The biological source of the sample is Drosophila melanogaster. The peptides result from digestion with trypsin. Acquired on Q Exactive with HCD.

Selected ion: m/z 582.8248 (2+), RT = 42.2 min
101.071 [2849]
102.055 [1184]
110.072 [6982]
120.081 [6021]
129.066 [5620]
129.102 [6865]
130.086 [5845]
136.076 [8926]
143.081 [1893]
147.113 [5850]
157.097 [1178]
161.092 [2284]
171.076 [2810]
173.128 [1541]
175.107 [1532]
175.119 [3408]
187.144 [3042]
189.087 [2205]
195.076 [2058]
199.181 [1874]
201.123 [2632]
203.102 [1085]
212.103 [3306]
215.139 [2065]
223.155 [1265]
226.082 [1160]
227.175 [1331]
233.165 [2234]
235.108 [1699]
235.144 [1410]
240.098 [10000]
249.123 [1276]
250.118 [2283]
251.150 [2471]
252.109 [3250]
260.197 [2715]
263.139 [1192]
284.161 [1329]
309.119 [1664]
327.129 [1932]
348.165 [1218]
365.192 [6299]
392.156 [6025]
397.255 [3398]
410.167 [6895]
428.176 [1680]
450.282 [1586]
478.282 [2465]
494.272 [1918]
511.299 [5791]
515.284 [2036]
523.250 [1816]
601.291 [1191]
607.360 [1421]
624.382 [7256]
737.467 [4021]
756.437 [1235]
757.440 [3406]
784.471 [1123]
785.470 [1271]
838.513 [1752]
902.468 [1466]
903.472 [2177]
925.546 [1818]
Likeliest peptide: (pyro)-QQSTLINHIK
Assignment confidence: 99%
Mods: cyclisation to pyroglutamate on the N-terminus
Calculated monoisotopic mass: 1163.6299 Da
Matched intensity: 61%
From protein: Uncharacterized protein, isoform A (Sag1, Q9VDN4)
Taxon: Drosophila melanogaster
Peak identities: 147.113 (y1) | 260.197 (y2) | 397.255 (y3) | 511.299 (y4) | 624.382 (y5) | 737.467 (y6) | 838.513 (y7) | 925.546 (y8) | 240.098 (b2) | 327.129 (b3) | 428.176 (b4) | 129.102 (y1-H2O) | 130.086 (y1-NH3) | 494.272 (y4-NH3) | 607.360 (y5-NH3) | 309.119 (b3-H2O) | 410.167 (b4-H2O) | 523.250 (b5-H2O) | 212.103 (a2) | 161.092 (internal-ST-CO) | 171.076 (internal-ST-H2O) | 187.144 (internal-TL-CO) | 189.087 (internal-ST) | 199.181 (internal-LI-CO) | 215.139 (internal-TL) | 223.155 (internal-HI-CO) | 227.175 (internal-LI) | 251.150 (internal-HI) | 252.109 (internal-NH) | 365.192 (internal-INH) | 101.071 (Q immonium) | 110.072 (H immonium)